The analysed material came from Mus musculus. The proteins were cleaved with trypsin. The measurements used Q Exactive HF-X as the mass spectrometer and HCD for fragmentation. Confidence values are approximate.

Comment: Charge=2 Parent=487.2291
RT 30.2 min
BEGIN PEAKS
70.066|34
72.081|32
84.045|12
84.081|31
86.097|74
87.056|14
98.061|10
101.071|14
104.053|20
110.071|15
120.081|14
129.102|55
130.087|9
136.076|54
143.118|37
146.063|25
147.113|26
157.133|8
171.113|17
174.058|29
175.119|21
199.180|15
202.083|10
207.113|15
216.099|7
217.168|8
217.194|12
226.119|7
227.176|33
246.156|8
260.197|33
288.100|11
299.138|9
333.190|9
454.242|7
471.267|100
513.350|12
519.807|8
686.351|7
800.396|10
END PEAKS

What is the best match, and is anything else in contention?
(+42.01)-MNSQPQAR [99%]

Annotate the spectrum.
175.12 y(1); 246.16 y(2); 471.27 y(4); 686.35 y(6); 800.40 y(7); 174.06 b(1); 288.10 b(2); 454.24 y(4)-NH3; 146.06 a(1); 70.07 imm. P; 84.05 imm. Q-NH3; 87.06 imm. N; 101.07 imm. Q; 104.05 imm. M

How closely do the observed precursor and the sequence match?
The calculated m/z is 487.2296, so the error is -1.1 ppm.